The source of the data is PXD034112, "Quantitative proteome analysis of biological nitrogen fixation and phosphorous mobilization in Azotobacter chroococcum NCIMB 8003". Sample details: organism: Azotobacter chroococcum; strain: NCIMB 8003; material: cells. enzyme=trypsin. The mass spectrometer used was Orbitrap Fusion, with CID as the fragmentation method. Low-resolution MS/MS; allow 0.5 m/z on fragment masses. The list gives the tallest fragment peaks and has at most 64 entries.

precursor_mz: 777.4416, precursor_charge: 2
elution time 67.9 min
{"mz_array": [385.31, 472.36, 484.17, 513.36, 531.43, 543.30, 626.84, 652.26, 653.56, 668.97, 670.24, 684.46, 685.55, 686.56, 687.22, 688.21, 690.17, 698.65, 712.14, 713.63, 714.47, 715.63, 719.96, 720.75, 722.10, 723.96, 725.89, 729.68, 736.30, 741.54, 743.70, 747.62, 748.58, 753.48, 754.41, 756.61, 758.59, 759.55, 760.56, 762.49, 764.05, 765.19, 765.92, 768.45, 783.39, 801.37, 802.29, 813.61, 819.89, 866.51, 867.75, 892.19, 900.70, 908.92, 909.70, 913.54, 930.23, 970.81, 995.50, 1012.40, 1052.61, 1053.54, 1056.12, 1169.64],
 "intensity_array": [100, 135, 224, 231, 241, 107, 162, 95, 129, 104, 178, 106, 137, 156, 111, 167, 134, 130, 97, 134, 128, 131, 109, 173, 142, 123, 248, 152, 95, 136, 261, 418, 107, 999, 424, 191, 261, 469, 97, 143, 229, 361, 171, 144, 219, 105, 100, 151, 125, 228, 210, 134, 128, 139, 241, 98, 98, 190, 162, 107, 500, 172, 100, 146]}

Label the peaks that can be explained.
y(3) (385.31); y(4) (472.36); y(5) (543.30); y(7) (753.48); y(8) (866.51); y(9) (995.50); y(10) (1052.61); b(7) (688.21); b(8) (801.37); b(12) (1169.64); b(5)-H2O (484.17); b(7)-H2O (670.24); b(8)-H2O (783.39); p-H2O++ (768.45); y(7) isotope (754.41); y(10) isotope (1053.54)

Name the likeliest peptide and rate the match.
SATLEGELPLASLPR
ID confidence: 0.99

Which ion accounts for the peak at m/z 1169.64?
The signal at m/z 1169.64 corresponds to b(12), namely the first 12 residues (SATLEGELPLAS), charge 1+.

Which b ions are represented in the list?
b7, b8 and b12.

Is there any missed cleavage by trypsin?
No.

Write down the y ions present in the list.
y3, y4, y5, y7, y8, y9 and y10.